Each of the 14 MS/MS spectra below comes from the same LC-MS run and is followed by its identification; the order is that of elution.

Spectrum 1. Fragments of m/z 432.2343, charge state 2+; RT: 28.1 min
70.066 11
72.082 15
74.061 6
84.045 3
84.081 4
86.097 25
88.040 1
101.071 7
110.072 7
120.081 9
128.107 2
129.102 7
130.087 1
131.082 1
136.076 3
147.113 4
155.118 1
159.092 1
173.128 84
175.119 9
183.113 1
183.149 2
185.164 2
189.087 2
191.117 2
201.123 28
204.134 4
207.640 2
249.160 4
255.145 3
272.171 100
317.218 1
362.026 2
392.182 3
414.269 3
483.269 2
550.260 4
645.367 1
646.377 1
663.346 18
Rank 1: TVLYDPR
Reliability: high, 98%
Close rivals: n/a
Ion assignments:
175.119  y1+
272.171  y2+
550.260  y4+
663.346  y5+
201.123  b2+
255.145  y2-NH3+
183.113  b2-H2O+
74.061  a1+
173.128  a2+
392.182  internal LYD
70.066  imm P
72.082  imm V
86.097  imm L/I
88.040  imm D
136.076  imm Y

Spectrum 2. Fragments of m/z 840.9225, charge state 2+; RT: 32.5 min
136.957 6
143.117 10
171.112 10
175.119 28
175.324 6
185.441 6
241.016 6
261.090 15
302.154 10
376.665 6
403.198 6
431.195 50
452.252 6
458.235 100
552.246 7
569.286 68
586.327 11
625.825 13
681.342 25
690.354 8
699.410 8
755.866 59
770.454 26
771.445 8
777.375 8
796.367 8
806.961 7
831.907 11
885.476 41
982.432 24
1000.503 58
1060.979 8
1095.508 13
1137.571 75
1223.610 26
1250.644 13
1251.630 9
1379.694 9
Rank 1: AVMEIHDDALKPGER
Reliability: high, 99%
Close rivals: n/a
Ion assignments:
175.119  y1+
458.235  y4+
586.327  y5+
699.410  y6+
770.454  y7+
885.476  y8+
1000.503  y9+
1137.571  y10+
569.286  y10++
1250.644  y11+
625.825  y11++
1379.694  y12+
690.354  y12++
755.866  y13++
171.112  b2+
302.154  b3+
431.195  b4+
681.342  b6+
796.367  b7+
982.432  b9+
1095.508  b10+
1223.610  b11+
143.117  a2+
403.198  a4+
831.907  parent-H2O++
261.090  internal ME

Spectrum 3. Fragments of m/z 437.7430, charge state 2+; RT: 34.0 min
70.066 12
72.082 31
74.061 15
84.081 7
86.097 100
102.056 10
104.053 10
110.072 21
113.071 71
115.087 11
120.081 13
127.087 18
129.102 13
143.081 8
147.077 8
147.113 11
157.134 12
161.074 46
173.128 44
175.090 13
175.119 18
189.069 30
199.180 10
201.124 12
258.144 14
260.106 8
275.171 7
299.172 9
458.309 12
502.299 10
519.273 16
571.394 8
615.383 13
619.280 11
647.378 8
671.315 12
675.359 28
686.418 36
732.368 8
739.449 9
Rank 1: GMALNLQK
Reliability: high, 99%
Close rivals: n/a
Ion assignments:
147.113  y1+
275.171  y2+
502.299  y4+
615.383  y5+
686.418  y6+
189.069  b2+
260.106  b3+
129.102  y1-H2O+
258.144  y2-NH3+
161.074  a2+
299.172  internal ALN
84.081  imm K-NH3
86.097  imm L/I
104.053  imm M

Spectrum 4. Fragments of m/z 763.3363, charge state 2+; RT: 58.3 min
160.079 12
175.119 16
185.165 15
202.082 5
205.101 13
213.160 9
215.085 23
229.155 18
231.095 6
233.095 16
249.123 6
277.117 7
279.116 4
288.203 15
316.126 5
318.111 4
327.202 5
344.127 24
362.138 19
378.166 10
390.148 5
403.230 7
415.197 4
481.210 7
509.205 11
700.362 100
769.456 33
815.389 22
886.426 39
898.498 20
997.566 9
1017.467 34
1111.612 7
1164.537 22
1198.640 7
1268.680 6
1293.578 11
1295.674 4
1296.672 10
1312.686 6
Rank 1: MTEFMADPAEIDR
Reliability: high, 99%
Close rivals: n/a
Ion assignments:
175.119  y1+
403.230  y3+
700.362  y6+
815.389  y7+
886.426  y8+
1017.467  y9+
1164.537  y10+
1293.578  y11+
233.095  b2+
362.138  b3+
509.205  b4+
215.085  b2-H2O+
344.127  b3-H2O+
205.101  a2+
481.210  a4+
231.095  internal TE
249.123  internal EF-CO
277.117  internal EF
279.116  internal FM
318.111  internal MAD
378.166  internal TEF

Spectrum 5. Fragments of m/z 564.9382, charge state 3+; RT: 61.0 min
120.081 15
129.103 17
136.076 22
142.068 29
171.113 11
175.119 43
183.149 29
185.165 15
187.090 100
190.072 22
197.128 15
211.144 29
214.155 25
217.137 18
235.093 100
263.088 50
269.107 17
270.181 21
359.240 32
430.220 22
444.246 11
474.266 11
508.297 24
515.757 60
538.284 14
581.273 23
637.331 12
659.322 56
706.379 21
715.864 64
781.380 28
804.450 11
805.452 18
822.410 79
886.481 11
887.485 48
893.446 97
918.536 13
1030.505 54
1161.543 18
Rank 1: MMLGVMHAGQYDLAR
Reliability: high, 99%
Close rivals: n/a
Ion assignments:
175.119  y1+
359.240  y3+
474.266  y4+
637.331  y5+
822.410  y7+
893.446  y8+
1030.505  y9+
515.757  y9++
1161.543  y10+
581.273  y10++
659.322  y12++
715.864  y13++
781.380  y14++
263.088  b2+
235.093  a2+
171.113  internal LG
269.107  internal MH
270.181  internal LGV
136.076  imm Y

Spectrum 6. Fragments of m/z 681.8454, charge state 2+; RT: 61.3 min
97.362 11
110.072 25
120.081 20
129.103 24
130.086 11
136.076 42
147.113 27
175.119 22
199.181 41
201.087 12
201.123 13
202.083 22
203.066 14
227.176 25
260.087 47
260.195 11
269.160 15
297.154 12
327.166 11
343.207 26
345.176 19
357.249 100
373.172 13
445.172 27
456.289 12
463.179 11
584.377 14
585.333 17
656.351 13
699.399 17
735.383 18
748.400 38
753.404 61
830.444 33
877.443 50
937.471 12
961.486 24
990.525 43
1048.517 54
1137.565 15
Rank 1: SDGLLEYEIPAR
Reliability: high, 99%
Close rivals: n/a
Ion assignments:
175.119  y1+
343.207  y3+
456.289  y4+
585.333  y5+
748.400  y6+
877.443  y7+
990.525  y8+
203.066  b2+
260.087  b3+
373.172  b4+
345.176  a4+
136.076  imm Y

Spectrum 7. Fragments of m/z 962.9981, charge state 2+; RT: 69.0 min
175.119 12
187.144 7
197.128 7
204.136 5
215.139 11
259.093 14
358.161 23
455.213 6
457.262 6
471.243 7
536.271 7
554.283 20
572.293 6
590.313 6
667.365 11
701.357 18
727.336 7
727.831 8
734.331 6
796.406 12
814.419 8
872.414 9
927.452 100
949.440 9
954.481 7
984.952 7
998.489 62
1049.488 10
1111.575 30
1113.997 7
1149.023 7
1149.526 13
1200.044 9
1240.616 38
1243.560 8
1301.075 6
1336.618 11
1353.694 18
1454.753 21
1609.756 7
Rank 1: EEVLTIEIAPEPETGAAR
Reliability: high, 99%
Close rivals: n/a
Ion assignments:
175.119  y1+
701.357  y7+
927.452  y9+
998.489  y10+
1111.575  y11+
1240.616  y12+
1353.694  y13+
1454.753  y14+
259.093  b2+
358.161  b3+
471.243  b4+
572.293  b5+
814.419  b7+
554.283  b5-H2O+
667.365  b6-H2O+
796.406  b7-H2O+
954.481  parent-NH3++
187.144  internal LT-CO
197.128  internal LT-H2O
215.139  internal LT
457.262  internal LTIE

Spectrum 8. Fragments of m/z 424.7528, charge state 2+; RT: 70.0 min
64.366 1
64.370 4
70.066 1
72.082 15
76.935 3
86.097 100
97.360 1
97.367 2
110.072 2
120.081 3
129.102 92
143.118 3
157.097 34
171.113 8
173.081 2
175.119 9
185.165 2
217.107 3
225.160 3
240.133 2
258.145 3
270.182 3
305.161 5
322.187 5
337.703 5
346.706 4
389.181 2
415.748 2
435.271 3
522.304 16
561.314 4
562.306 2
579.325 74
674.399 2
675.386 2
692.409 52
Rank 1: GVLGSLFR
Reliability: high, 99%
Close rivals: n/a
Ion assignments:
175.119  y1+
322.187  y2+
435.271  y3+
522.304  y4+
579.325  y5+
692.409  y6+
346.706  y6++
157.097  b2+
270.182  b3+
305.161  y2-NH3+
561.314  y5-H2O+
675.386  y6-NH3+
337.703  y6-H2O++
129.102  a2+
415.748  parent-H2O++
143.118  internal LG-CO
171.113  internal LG
240.133  internal LGS-H2O
258.145  internal LGS
72.082  imm V
86.097  imm L/I
120.081  imm F

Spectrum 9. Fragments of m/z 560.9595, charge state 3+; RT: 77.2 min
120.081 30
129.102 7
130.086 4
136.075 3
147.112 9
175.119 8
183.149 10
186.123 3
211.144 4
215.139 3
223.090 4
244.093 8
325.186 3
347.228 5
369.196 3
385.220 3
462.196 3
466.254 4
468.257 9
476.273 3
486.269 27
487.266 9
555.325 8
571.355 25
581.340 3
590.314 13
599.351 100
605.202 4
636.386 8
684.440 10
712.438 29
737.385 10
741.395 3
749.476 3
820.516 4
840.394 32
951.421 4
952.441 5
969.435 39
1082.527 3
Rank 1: RVETLIECFNETVK
Reliability: fairly high, 90%
Close rivals: n/a
Ion assignments:
147.112  y1+
347.228  y3+
476.273  y4+
590.314  y5+
737.385  y6+
369.196  y6++
840.394  y7+
969.435  y8+
1082.527  y9+
385.220  b3+
486.269  b4+
599.351  b5+
712.438  b6+
129.102  y1-H2O+
130.086  y1-NH3+
951.421  y8-H2O+
120.081  b2-NH3++
468.257  b4-H2O+
581.340  b5-H2O+
571.355  a5+
684.440  a6+
215.139  internal TL
244.093  internal NE

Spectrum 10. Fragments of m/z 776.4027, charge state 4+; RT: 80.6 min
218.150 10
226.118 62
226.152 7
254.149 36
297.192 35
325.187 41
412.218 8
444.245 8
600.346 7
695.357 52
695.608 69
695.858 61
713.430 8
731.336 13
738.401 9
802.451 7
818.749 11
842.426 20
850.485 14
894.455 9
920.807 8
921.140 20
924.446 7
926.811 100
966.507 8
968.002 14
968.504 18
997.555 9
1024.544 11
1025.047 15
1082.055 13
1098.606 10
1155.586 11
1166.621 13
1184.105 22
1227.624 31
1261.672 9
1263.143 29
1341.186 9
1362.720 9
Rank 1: GAPVPGVASGFDLSEDKLTYTFHLRPEAK
Reliability: high, 99%
Close rivals: n/a
Ion assignments:
218.150  y2+
444.245  y4+
600.346  y5+
713.430  y6+
850.485  y7+
997.555  y8+
1098.606  y9+
1261.672  y10+
1362.720  y11+
738.401  y12++
802.451  y13++
968.002  y16++
1024.544  y17++
1082.055  y18++
1155.586  y19++
1184.105  y20++
1227.624  y21++
818.749  y21+++
1263.143  y22++
842.426  y22+++
1341.186  y24++
894.455  y24+++
926.811  y25+++
226.118  b3+
325.187  b4+
297.192  a4+
254.149  internal VPG
412.218  internal PGVAS
968.504  y16++ M+1
1025.047  y17++ M+1

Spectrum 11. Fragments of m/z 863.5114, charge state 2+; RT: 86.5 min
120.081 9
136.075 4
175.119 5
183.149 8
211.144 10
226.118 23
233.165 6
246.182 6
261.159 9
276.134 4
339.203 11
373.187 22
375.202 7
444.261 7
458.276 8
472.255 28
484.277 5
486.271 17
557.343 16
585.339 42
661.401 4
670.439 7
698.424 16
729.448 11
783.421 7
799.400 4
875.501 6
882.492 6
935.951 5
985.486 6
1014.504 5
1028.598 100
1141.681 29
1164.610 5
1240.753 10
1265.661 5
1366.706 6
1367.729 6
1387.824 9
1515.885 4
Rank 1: LPQFVIPTTPTTAIVK
Reliability: fairly high, 90%
Close rivals: n/a
Ion assignments:
246.182  y2+
729.448  y7+
1028.598  y10+
1141.681  y11+
1240.753  y12+
1387.824  y13+
1515.885  y14+
211.144  b2+
339.203  b3+
486.271  b4+
585.339  b5+
698.424  b6+
183.149  a2+
458.276  a4+
557.343  a5+
226.118  internal PQ
276.134  internal QF
373.187  internal PQF
375.202  internal QFV
472.255  internal PQFV
484.277  internal PTTAI
120.081  imm F

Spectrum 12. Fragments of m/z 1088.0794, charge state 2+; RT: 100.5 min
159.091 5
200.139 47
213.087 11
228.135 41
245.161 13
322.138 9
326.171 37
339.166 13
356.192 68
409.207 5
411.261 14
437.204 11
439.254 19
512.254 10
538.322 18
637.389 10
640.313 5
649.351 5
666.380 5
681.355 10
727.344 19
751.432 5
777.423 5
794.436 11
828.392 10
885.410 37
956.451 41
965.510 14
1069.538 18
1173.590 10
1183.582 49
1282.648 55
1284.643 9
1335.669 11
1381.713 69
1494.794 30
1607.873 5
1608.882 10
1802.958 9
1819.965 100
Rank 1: NLQPDLIVVNLAGTSGASFMK
Reliability: high, 99%
Close rivals: n/a
Ion assignments:
512.254  y4+
640.313  y6+
727.344  y7+
828.392  y8+
885.410  y9+
956.451  y10+
1069.538  y11+
1183.582  y12+
1282.648  y13+
1381.713  y14+
1494.794  y15+
1607.873  y16+
1819.965  y18+
228.135  b2+
356.192  b3+
681.355  b6+
794.436  b7+
1802.958  y18-NH3+
965.510  y19-H2O++
339.166  b3-NH3+
777.423  b7-NH3+
200.139  a2+
213.087  internal PD
326.171  internal PDL
439.254  internal PDLI
538.322  internal PDLIV
637.389  internal PDLIVV

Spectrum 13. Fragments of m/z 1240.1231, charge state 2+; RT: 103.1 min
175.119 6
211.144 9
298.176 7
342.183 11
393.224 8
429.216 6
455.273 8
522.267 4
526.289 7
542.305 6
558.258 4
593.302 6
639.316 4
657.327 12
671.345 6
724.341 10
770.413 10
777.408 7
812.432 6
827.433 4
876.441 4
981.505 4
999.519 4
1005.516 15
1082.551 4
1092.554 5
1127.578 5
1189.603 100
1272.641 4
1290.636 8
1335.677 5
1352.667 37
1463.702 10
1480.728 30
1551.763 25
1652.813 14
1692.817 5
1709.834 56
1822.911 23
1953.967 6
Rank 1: VESPLMLGTAQYPSPAIMAEAFR
Reliability: high, 99%
Close rivals: n/a
Ion assignments:
175.119  y1+
393.224  y3+
522.267  y4+
593.302  y5+
724.341  y6+
1005.516  y9+
1092.554  y10+
1189.603  y11+
1352.667  y12+
1480.728  y13+
1551.763  y14+
1652.813  y15+
1709.834  y16+
1822.911  y17+
1953.967  y18+
1082.551  y20++
526.289  b5+
657.327  b6+
770.413  b7+
827.433  b8+
999.519  b10+
1127.578  b11+
1290.636  b12+
1463.702  y13-NH3+
1692.817  y16-NH3+
639.316  b6-H2O+
981.505  b10-H2O+
1272.641  b12-H2O+
211.144  internal PL
298.176  internal SPL
342.183  internal PLM
429.216  internal SPLM
455.273  internal PLML

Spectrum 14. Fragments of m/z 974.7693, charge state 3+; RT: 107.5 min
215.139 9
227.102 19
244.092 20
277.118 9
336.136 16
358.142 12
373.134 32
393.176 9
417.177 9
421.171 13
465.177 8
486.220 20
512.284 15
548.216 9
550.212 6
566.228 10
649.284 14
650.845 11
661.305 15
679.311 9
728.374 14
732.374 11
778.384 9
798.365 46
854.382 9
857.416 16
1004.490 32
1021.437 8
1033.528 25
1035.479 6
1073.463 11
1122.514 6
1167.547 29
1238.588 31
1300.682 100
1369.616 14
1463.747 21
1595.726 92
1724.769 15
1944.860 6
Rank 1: MGFETLVEAGYEPEMAYFECLHEVK
Reliability: fairly high, 90%
Close rivals: n/a
Ion assignments:
512.284  y4+
728.374  y6+
857.416  y7+
1004.490  y8+
1167.547  y9+
1238.588  y10+
1369.616  y11+
1595.726  y13+
798.365  y13++
1724.769  y14+
1944.860  y16+
1122.514  y19++
336.136  b3+
465.177  b4+
566.228  b5+
679.311  b6+
778.384  b7+
1035.479  b10+
854.382  y14-NH3++
548.216  b5-H2O+
661.305  b6-H2O+
215.139  internal TL
227.102  internal EP
277.118  internal FE
358.142  internal PEM
421.171  internal EAGY

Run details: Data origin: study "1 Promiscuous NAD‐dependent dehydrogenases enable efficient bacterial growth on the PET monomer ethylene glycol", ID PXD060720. The sample was obtained from Paracoccus denitrificans SD1. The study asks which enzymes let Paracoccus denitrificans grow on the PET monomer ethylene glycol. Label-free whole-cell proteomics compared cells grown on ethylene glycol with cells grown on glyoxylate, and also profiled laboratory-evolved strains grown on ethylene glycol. Sample conditions: material: cells. Digestion enzyme: trypsin. Instrument: Orbitrap Exploris 480; fragmentation: HCD.